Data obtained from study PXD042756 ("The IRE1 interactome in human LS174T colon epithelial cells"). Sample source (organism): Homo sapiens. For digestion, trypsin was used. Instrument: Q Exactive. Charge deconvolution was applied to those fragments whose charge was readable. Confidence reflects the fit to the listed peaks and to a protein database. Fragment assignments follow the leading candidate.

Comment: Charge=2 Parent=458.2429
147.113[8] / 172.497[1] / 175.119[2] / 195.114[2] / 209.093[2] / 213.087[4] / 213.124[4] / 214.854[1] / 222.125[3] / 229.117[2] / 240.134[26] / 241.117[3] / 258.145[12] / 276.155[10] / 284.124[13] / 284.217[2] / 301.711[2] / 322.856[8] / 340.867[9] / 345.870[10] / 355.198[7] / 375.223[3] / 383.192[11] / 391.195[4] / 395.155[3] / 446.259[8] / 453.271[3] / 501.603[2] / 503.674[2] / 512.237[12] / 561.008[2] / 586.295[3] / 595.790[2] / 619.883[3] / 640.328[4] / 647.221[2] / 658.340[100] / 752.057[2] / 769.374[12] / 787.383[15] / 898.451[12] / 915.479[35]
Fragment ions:
  147.11 y1+
  213.09 internal PD
  229.12 internal VE
  240.13 b2-H2O+
  241.12 b2-NH3+
  258.15 b2+
  276.16 y2+
  284.12 internal PDA
  355.20 b3+
  375.22 y3+
  383.19 internal PDAV
  446.26 y4+
  512.24 internal PDAVE
  640.33 b6+
  658.34 y6+
  769.37 b7+
  787.38 y7+
  915.48 p+
Suggested sequence: KEPDAVEK
Confidence: very high, 99%
Elemental formula: C39H66N10O15 | Calculated monoisotopic mass: 914.4709 Da | Precursor mass error: +0.4 ppm | Backbone bonds with an ion: 7 of 7 | From protein: Supervillin (SVIL, O95425) | Taxon: Homo sapiens | Observed mass: 914.471 Da | Residues whose order the peaks leave open: none